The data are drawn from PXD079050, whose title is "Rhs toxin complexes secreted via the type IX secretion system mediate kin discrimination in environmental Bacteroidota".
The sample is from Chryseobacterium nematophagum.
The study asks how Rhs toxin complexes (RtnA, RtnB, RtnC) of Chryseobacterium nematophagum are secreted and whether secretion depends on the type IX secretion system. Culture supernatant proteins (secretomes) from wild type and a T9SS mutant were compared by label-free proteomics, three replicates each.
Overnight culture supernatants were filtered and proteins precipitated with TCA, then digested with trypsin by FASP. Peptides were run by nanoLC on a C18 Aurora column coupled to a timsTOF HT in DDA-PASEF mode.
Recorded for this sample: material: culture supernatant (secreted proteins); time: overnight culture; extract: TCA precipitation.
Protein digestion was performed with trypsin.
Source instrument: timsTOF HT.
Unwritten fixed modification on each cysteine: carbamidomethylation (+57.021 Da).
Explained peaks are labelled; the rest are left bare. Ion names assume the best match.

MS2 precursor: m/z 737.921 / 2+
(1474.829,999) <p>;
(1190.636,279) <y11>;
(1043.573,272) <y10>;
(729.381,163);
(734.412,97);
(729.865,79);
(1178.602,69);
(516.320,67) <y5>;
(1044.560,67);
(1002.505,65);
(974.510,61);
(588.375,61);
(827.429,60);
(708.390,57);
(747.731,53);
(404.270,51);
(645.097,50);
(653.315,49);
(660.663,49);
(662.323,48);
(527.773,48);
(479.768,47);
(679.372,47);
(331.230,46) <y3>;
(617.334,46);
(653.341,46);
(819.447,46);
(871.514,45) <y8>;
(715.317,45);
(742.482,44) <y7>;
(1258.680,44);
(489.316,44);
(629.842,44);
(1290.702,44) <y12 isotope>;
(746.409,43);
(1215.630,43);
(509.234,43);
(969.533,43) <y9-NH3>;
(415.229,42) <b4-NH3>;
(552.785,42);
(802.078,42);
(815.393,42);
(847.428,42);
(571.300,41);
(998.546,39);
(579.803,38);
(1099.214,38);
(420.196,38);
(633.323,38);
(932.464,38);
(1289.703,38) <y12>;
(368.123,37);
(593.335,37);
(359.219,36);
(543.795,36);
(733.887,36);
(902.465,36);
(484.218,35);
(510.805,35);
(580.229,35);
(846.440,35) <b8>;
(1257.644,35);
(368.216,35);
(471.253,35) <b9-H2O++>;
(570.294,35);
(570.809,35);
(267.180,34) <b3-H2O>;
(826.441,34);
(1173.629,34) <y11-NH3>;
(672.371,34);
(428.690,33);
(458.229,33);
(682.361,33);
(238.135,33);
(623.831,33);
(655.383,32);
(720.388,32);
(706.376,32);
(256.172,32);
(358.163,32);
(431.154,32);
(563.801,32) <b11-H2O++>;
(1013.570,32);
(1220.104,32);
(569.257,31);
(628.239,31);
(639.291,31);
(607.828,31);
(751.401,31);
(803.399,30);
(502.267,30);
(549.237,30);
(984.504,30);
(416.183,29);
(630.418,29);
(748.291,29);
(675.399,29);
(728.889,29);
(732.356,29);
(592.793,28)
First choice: GKVFGN[Deamidated]ELLQGIAK
Probability correct: 95%
Next best: none in contention
Mods: deamidation on N6
Elemental formula: C67H111N17O20
Matched intensity: 37%
Backbone bonds with an ion: 8 of 13
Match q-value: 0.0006
Neutral mass: 1473.827 Da